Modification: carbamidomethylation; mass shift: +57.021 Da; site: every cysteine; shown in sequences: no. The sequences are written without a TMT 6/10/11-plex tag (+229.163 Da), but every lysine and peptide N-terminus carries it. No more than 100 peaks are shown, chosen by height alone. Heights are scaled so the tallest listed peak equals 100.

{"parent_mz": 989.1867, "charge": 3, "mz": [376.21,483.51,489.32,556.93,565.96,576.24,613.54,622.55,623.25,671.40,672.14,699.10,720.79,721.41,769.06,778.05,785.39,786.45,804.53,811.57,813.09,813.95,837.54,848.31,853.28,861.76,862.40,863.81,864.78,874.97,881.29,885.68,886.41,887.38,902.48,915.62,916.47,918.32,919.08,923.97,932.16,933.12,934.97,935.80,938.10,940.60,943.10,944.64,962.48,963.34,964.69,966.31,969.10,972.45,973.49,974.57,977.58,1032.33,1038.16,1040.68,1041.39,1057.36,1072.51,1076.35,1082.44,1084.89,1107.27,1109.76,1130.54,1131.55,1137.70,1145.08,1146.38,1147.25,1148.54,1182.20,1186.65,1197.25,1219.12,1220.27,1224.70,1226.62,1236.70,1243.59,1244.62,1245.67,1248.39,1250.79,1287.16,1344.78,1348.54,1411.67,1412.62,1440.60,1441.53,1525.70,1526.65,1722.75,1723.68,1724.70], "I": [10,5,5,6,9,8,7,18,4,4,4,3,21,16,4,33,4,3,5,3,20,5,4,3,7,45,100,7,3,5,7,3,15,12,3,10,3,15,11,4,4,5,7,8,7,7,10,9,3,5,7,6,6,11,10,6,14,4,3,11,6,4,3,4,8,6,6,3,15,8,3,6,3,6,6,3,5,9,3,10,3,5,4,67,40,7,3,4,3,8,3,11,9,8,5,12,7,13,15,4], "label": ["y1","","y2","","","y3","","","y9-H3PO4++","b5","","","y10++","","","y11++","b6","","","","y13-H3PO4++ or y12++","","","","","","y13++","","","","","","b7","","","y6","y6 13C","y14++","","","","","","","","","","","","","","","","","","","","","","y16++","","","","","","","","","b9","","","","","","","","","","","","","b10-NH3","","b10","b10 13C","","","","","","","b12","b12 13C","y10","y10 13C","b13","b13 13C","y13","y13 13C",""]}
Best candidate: AVASLNTPFIPANPNM[Oxidation]S[Phospho]PLESIK, 98%
Modified residues: oxidation on M16 and phosphorylation on S17 | Calculated mass: 2964.5437 Da | Precursor error: -1.8 ppm | Intensity explained: 49% | Organism: Homo sapiens | Neutral mass: 2964.538 Da | Order not fixed by the main ion series: A1-L5, P8-F9, P11-A12, P14-S17, P18-E20

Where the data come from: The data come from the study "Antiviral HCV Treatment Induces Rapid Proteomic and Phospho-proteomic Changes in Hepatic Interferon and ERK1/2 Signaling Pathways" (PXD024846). Taxonomy: Homo sapiens. Recorded for this sample: material: liver biopsy; clinical group: chronic hepatitis C virus infection; treatment: before and after direct-acting antiviral therapy mixed in TMT plex. Acquisition was done on Orbitrap Fusion. Fragment masses are of low resolution, good to about 0.5 m/z.